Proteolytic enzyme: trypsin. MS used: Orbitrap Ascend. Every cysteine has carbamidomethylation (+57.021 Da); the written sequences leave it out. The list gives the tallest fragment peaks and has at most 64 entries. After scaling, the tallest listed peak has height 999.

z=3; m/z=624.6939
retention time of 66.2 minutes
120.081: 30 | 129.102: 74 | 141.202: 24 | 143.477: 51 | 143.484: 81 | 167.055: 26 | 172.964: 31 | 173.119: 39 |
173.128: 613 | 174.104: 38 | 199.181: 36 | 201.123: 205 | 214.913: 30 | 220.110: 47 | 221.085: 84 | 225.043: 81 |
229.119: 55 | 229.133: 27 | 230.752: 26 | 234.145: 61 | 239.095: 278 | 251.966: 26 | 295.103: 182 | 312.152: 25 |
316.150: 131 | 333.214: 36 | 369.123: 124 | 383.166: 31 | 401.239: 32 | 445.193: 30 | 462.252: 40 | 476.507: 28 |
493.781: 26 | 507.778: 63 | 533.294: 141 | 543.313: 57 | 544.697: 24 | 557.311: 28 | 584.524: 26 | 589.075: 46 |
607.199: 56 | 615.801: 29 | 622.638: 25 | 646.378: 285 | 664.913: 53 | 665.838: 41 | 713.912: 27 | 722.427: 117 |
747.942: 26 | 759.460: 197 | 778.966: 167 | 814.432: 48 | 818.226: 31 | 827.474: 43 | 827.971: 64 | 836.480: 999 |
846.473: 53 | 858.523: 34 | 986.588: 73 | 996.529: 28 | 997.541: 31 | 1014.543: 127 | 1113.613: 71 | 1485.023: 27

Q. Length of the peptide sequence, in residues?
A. Its length is 17 residues.

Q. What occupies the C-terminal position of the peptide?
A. Lysine (K)

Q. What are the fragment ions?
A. 234.15 -> y2 | 333.21 -> y3 | 462.25 -> y4 | 533.29 -> y5 | 646.38 -> y6 | 759.46 -> y7 | 858.52 -> y8 | 986.59 -> y9 | 664.91 -> y12^2 | 722.43 -> y13^2 | 778.97 -> y14^2 | 836.48 -> y15^2 | 201.12 -> b2 | 316.15 -> b3 | 1014.54 -> b9 | 507.78 -> b9^2 | 1113.61 -> b10 | 557.31 -> b10^2 | 129.10 -> y1-18 | 713.91 -> y13-17^2 | 827.47 -> y15-18^2 | 827.97 -> y15-17^2 | 996.53 -> b9-18 | 173.13 -> a2 | 229.12 -> LD internal | 445.19 -> DLDT internal | 997.54 -> b9-18 iso1

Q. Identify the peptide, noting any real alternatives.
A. SLDLDTIKQVIIAEVSK
How sure: secure, 99%

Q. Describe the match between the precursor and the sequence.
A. That is an error of -0.9 ppm, since the calculated m/z is 624.6945.